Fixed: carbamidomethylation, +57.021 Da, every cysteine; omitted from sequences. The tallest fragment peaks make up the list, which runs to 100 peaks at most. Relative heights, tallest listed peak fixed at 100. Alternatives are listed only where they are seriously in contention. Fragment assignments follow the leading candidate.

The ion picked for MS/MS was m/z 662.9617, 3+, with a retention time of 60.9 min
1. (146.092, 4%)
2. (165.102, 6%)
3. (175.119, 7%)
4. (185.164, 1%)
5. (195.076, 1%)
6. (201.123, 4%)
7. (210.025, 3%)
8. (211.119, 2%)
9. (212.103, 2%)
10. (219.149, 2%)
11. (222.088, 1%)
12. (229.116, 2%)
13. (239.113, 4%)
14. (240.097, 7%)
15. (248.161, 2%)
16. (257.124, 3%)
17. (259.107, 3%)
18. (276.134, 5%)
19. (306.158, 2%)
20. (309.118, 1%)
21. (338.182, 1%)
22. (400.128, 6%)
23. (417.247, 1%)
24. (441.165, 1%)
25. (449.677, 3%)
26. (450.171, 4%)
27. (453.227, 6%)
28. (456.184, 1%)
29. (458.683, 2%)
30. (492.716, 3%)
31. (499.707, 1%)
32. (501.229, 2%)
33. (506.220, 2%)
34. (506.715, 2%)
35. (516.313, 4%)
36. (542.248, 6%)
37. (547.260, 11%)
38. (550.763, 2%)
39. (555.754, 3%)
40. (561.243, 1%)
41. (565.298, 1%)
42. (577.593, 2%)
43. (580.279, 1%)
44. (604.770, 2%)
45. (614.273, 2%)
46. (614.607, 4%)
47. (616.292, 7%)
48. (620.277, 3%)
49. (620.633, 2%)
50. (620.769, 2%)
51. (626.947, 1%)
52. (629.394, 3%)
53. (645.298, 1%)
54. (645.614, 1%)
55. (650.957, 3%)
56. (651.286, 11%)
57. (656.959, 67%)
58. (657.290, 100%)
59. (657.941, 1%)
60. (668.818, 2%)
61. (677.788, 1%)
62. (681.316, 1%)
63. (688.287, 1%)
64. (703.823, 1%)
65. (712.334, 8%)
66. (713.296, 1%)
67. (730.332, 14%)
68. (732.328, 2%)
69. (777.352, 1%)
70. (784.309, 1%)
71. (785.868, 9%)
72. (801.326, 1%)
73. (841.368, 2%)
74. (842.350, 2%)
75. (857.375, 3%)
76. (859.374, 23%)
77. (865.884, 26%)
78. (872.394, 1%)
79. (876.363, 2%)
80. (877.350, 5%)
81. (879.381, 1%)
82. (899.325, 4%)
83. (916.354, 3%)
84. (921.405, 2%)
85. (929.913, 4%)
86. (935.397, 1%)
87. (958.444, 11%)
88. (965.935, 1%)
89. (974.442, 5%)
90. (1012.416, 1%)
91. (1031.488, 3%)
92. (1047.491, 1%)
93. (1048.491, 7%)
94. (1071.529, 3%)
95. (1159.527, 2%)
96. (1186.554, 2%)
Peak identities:
parent-NH3 3+: 657.290
parent-H2O 3+: 656.959
y(13) 2+: 865.884
y(6): 859.374
y(5): 730.332
y(7): 958.444
y(12) 2+: 785.868
y(11) 2+: 712.334
y(1): 175.119
b(2)-NH3: 240.097
y(4): 616.292
b(3)-NH3: 400.128
y(3): 453.227
b(7)-NH3 2+: 450.171
y(14) 2+: 929.913
int. VE-CO: 201.123
b(7)-NH3: 899.325
b(2)-H2O: 239.113
b(2): 257.124
b(9)-H2O 2+: 555.754
y(13)-NH3 2+: 857.375
y(8): 1071.529
b(10)-H2O 2+: 620.277
b(7)-H2O 2+: 449.677
b(7): 916.354
y(9) 2+: 604.770
y(2): 306.158
y(13) 3+: 577.593
int. VE: 229.116
y(14)-NH3 2+: 921.405
b(8)-H2O 2+: 506.220
b(8)-NH3 2+: 506.715
b(7) 2+: 458.683
b(13) 2+: 841.368
b(10)-NH3 2+: 620.769
y(6)-NH3: 842.350
y(10) 2+: 668.818
b(11)-NH3 2+: 677.788
b(8)-NH3: 1012.416
y(11)-NH3 2+: 703.823
y(12)-NH3 2+: 777.352
Possible peptides:
#1 QQCFSKDIVENYFMR with a sodium ion in place of a proton (+21.982 Da) (unlocalised) (0.90)
Measured neutral mass: 1985.863 Da

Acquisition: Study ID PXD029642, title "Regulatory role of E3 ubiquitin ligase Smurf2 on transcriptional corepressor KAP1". Species sampled: Homo sapiens. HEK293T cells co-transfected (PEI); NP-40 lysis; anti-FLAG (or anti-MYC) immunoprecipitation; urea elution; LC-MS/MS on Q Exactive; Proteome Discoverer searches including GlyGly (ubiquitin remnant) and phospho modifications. The sample: strain: HEK293T; material: cells; genotype: FLAG-KAP1 overexpression. Digestion: trypsin. Instrument used: Q Exactive. Fragmentation used: HCD.